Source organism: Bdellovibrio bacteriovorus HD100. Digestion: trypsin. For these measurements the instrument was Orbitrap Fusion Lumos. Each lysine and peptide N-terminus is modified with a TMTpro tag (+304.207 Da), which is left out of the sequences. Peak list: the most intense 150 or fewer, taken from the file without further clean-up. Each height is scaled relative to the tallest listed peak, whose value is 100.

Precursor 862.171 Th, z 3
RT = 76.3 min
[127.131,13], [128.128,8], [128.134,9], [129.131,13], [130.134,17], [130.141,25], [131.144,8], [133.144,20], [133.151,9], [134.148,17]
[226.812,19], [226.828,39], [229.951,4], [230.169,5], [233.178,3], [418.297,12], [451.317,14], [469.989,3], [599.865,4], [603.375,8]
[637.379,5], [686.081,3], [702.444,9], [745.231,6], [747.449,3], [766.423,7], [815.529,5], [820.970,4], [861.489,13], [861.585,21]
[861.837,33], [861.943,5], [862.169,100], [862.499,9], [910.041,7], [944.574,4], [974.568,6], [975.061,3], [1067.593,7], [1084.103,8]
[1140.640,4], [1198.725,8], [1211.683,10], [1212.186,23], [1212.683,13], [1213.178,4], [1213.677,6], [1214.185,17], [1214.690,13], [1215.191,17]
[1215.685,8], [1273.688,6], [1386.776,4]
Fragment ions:
- y1 +K, 451.317
- y3 +AD, 637.379
- y4 +E, 766.423
- y5 +K, 1198.725
- y5++, 599.865
- y9++, 820.970
- y14++, 1084.103
- b1 +I, 418.297
- b3 +GQ, 603.375
- b4 +V, 702.444
- b5 +I, 815.529
- b6 +E, 944.574
- b9 +AEE, 1273.688
- b10 +I, 1386.776
- b11++ +K, 910.041
- b12++ +E, 974.568
- b14++ +AD, 1067.593
- p+++, 862.169
- tag reporter, 127.131
- tag reporter, 128.128
- tag reporter, 128.134
- tag reporter, 129.131
- tag reporter, 130.134
- tag reporter, 130.141
- tag reporter, 131.144
- tag reporter, 133.144
- tag reporter, 133.151
- tag reporter, 134.148
- p+++ M+1, 862.499
Match: IGQVIEAEEIKEADK
Est. probability: 0.99
Modifications: only the fixed ones | Bond coverage: 10 of 14 | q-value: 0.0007 | Protein: Methionine--tRNA ligase (metG, Q6MMA3) | Species: Bdellovibrio bacteriovorus | Order taken from the database: G2-Q3, A7-E9, A13-D14